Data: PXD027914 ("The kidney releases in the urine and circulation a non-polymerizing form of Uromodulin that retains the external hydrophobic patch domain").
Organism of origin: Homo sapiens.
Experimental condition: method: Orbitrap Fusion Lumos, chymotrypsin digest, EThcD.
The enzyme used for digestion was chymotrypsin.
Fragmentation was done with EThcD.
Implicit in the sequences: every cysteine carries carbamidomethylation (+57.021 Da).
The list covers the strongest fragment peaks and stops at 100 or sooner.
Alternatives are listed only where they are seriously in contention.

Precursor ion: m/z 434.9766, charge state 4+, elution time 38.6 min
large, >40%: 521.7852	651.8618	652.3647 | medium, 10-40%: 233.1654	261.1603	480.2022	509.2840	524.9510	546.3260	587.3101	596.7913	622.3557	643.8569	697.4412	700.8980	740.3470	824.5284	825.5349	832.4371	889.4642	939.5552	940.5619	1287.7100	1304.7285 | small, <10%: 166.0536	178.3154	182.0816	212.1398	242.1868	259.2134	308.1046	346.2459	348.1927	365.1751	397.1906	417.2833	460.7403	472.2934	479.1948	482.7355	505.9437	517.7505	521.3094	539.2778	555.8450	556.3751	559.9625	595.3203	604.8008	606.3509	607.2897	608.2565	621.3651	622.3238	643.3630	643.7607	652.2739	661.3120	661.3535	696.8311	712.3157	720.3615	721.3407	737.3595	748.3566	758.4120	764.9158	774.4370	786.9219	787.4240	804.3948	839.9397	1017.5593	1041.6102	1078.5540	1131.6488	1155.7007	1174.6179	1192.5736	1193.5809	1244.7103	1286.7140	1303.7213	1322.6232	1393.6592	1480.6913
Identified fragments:
546.33: c5
700.90: c12^2
524.95: c14^3
509.28: c9^2
740.35: z13^2
889.46: c8
596.79: z10^2
721.34: z6
608.26: z5
696.83: z12^2
259.21: c2
804.39: z14^2
417.28: c4
661.31: z11^2
774.44: c7
346.25: c3
661.35: c6
1193.58: z10+H
758.41: c13^2
1480.69: z13+H
604.80: y10^2
505.94: c13^3
1393.66: z12+H
539.28: z9^2
737.36: y6
787.42: c14^2 M+1
242.19: b2
182.08: y1
1322.62: z11+H
1017.56: c9
786.92: c14^2
482.74: z8^2
748.36: y13^2
1192.57: z10
1078.55: z9+H
Likeliest peptide: IKSAEDLDKLRNDGY, 0.99
Mods: none
Precursor error: +1.8 ppm
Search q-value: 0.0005
Observed mass: 1735.877 Da